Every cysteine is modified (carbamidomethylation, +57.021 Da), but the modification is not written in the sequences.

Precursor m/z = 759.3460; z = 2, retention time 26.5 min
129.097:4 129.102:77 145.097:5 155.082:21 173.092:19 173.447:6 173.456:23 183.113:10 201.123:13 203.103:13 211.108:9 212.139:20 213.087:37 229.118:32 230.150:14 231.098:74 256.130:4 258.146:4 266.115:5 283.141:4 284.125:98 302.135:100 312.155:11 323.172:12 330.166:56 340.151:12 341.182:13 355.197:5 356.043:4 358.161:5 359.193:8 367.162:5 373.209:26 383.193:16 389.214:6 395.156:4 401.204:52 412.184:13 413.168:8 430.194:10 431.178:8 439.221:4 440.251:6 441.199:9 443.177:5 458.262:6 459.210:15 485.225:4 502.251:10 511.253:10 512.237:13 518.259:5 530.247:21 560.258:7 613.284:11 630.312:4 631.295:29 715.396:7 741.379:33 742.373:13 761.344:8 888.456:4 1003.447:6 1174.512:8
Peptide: TEIGNNQENENQK
How sure: 99%
Elemental formula: C59H96N20O27
Precursor mass error: +1.4 ppm
Cleavages seen: 7 of 12
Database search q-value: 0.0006
Source protein: Copper-exporting ATPase (HMPREF0397_0396, D5RB11)
Location: 9-21
Taxon: Fusobacterium nucleatum
Measured neutral mass: 1516.677 Da
Fragment annotation: 389.214 [y3] | 518.259 [y4] | 761.344 [y6] | 1003.447 [y8] | 1174.512 [y10] | 231.098 [b2] | 401.204 [b4] | 129.102 [y1-H2O] | 258.146 [y2-NH3] | 213.087 [b2-H2O] | 383.193 [b4-H2O] | 203.103 [a2] | 373.209 [a4]

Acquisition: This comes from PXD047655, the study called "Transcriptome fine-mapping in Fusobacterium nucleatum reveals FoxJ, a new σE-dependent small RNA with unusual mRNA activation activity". This sample is of Fusobacterium nucleatum subsp. nucleatum ATCC 23726 origin. The proteins had been digested by trypsin. Mass spectrometer Orbitrap Fusion, fragmentation HCD.